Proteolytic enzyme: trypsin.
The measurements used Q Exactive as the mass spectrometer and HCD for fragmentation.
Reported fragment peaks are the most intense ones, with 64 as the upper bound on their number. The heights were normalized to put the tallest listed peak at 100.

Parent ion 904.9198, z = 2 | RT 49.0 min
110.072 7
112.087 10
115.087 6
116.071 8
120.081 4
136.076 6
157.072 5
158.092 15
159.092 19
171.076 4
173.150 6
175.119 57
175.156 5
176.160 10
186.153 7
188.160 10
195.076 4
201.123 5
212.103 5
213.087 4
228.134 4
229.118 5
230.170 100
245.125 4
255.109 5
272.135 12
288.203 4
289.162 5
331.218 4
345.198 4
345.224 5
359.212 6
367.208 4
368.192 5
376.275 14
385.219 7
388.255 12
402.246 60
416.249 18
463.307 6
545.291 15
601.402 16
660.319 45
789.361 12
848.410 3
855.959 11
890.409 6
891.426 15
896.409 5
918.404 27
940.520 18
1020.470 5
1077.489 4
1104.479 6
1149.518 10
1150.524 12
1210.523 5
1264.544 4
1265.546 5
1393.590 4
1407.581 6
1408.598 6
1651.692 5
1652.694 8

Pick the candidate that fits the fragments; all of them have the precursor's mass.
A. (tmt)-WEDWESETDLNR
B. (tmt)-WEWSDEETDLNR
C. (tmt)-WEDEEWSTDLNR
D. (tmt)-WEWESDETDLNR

Answer: C

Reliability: near certain, 99%
Matched peaks: tag ion 230.170 | y3+ 402.246 | y1+ 175.119 | b3+ 660.319 | b5+ 918.404 | immonium W 159.092 | b1+ 416.249 | y7+ 891.426 | b2+ 545.291 | y1-NH3+ 158.092 | y2-NH3+ 272.135 | a1+ 388.255 | b4+ 789.361 | y9+ 13C 1150.524 | y9+ 1149.518 | immonium R-NH3 112.087 | y3-NH3+ 385.219 | b9+ 1407.581 | a5+ 890.409 | b6+ 1104.479 | DL-CO internal 201.123 | y10+ 13C 1265.546 | y2+ 289.162 | DL internal 229.118 | prec-NH3++ 896.409 | y8+ 1020.470 | y10+ 1264.544 | LN internal 228.134 | y11+ 1393.590